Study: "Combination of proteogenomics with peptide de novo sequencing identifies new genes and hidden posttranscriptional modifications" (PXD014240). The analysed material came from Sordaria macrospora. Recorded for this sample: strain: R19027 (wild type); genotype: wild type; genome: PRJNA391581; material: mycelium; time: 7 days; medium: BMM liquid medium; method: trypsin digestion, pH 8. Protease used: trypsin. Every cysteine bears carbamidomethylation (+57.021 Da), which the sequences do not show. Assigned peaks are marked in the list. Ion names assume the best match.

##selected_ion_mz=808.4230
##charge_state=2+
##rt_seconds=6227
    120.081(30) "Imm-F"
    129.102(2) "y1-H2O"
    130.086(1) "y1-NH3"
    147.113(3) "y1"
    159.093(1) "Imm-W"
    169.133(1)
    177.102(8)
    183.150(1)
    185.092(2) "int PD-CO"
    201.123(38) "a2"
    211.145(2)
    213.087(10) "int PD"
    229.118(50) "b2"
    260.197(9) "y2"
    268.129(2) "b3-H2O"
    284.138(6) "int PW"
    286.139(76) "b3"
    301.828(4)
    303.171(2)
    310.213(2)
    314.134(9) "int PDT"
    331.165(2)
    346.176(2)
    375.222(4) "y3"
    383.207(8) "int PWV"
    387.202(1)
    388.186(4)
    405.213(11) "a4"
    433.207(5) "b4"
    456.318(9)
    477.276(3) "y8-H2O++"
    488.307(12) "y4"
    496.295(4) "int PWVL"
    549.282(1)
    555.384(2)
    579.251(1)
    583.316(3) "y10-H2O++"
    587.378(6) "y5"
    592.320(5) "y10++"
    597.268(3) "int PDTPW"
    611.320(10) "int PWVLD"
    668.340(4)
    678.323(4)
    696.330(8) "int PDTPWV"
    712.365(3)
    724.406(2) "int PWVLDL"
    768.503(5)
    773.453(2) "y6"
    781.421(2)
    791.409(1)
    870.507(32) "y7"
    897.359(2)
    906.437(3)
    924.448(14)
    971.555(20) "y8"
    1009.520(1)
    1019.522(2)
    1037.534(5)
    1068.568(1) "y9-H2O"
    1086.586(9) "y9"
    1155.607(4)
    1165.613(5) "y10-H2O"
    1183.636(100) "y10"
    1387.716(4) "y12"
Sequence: DLGFPDTPWVLDLK
Confidence: 99%
Lower-ranked matches: none in contention
PTMs: none
Formula: C77H114N16O22
Precursor error: +1.3 ppm
Share of listed intensity explained: 84%
Cleavages seen: 12 of 13
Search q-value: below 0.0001
Protein match: L-2,4-diaminobutyrate decarboxylase (SMACR_03218, A0A8S9A2H7)
Protein positions: 278-291